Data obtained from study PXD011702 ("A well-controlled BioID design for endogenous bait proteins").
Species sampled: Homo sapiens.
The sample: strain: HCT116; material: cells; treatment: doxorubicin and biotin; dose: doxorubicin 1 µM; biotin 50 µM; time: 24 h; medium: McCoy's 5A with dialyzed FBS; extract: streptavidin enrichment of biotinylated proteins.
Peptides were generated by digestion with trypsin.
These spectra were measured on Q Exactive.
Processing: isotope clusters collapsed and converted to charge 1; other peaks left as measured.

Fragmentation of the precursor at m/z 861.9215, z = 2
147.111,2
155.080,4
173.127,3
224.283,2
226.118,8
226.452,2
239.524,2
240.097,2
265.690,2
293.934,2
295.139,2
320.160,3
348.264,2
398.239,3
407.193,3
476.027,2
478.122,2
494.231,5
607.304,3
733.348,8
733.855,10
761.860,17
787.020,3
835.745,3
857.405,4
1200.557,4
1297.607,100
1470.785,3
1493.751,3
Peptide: SIGPAPSQQSYLSMEK
Match confidence: confident, 99%
Monoisotopic mass: 1721.8294 Da
Explained intensity: 83%
Peptide ends: one end was not made by the enzyme
Stretches of unproven order: S1-I2, P4-A5, S7-Q9, S10-Y11, M14-E15
Ion assignments: 1297.607 (y_11), 761.860 (y_14++), 733.855 (y_13++ isotope), 226.118 (GPA internal), 733.348 (y_13++), 494.231 (y_4), 1200.557 (y_10), 155.080 (GP internal), 857.405 (y_7), 173.127 (a_2), 407.193 (y_3), 607.304 (y_5), 147.111 (y_1)